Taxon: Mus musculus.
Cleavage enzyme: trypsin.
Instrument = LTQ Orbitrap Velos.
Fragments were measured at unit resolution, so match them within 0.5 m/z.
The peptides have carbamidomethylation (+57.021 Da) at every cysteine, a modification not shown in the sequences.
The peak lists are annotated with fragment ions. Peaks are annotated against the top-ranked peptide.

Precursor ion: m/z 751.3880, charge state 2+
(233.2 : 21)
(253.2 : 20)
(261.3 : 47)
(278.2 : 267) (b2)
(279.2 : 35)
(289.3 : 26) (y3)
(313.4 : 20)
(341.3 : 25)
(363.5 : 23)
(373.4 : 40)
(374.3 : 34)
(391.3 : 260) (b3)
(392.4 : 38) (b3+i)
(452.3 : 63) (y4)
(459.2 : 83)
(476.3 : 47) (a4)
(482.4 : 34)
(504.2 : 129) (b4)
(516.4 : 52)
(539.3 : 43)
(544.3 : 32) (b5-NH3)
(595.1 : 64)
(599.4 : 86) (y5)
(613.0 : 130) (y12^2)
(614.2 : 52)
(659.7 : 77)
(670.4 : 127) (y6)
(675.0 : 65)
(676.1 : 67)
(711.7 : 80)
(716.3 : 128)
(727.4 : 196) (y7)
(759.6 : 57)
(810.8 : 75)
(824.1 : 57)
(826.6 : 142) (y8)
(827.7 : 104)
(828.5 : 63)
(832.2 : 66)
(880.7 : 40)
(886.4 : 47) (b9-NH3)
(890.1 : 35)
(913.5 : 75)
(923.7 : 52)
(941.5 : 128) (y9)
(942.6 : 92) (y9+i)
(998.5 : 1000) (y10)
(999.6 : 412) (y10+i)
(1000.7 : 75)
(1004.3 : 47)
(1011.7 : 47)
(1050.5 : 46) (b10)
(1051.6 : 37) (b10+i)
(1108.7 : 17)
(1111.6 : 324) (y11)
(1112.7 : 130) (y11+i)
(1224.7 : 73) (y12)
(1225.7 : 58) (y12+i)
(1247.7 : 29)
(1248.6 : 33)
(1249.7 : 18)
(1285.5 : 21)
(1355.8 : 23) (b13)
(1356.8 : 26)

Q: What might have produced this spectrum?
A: YNLIGDVGAFYAAK
Probability: 99%

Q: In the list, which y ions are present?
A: y3, y4, y5, y6, y7, y8, y9, y10, y11 and y12.

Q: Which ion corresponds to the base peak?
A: m/z 998.5 corresponds to y10, i.e. the last 10 residues (GDVGAFYAAK), charge 1+.

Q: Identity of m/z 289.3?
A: m/z 289.3 is y3: the last 3 residues (AAK), charge 1+.

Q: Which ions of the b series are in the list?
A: b2, b3, b4, b10 and b13.